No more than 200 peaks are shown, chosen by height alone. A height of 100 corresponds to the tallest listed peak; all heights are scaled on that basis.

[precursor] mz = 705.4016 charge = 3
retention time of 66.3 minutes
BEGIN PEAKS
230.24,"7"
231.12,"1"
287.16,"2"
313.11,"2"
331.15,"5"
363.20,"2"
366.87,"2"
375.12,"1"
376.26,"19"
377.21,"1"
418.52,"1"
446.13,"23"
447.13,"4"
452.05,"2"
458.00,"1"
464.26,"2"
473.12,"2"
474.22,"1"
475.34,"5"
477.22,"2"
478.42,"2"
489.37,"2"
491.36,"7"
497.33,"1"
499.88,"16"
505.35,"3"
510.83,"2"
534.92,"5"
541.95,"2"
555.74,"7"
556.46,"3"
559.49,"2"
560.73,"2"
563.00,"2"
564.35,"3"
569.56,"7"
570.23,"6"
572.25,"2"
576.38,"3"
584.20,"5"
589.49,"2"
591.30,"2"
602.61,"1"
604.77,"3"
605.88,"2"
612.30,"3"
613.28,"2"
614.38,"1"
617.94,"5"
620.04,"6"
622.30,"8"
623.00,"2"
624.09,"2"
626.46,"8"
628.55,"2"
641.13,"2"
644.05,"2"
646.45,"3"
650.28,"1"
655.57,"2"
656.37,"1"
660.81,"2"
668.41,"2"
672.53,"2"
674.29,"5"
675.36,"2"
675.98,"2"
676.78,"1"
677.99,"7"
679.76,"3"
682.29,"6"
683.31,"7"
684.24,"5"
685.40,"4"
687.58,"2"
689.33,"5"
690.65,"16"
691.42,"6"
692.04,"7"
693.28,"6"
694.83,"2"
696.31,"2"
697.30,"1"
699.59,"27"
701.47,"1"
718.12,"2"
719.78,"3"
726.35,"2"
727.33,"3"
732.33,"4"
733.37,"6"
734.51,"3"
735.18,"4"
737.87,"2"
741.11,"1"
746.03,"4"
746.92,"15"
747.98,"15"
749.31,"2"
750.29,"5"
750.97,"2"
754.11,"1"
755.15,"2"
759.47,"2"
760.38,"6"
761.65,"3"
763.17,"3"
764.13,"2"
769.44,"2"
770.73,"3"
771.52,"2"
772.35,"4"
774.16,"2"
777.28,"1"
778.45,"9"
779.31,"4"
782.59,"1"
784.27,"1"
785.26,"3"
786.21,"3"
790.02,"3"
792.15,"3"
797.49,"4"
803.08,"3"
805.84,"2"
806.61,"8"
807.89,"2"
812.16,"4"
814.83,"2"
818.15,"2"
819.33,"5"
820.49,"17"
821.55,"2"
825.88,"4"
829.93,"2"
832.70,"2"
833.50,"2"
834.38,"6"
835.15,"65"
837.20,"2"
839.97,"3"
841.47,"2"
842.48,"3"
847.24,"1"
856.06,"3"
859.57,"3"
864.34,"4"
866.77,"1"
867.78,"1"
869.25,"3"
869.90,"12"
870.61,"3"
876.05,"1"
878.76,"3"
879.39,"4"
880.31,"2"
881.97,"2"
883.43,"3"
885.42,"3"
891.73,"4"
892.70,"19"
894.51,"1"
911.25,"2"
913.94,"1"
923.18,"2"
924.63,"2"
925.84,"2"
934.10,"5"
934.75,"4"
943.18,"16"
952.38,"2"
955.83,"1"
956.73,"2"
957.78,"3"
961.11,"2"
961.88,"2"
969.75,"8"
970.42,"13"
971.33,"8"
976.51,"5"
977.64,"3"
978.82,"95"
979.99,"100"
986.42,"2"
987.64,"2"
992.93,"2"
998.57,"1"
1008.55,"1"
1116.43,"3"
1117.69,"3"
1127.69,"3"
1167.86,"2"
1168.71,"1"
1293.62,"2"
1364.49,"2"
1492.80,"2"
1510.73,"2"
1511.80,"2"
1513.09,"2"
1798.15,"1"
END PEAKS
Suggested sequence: unknown

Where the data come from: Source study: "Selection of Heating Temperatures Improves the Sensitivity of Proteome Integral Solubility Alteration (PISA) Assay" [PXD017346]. Taxon: Homo sapiens. Conditions of this sample: material: cell line lysate. Digestion was done with trypsin. Setup: Orbitrap Fusion, CID. Fragment masses are of low resolution, good to about 0.5 m/z.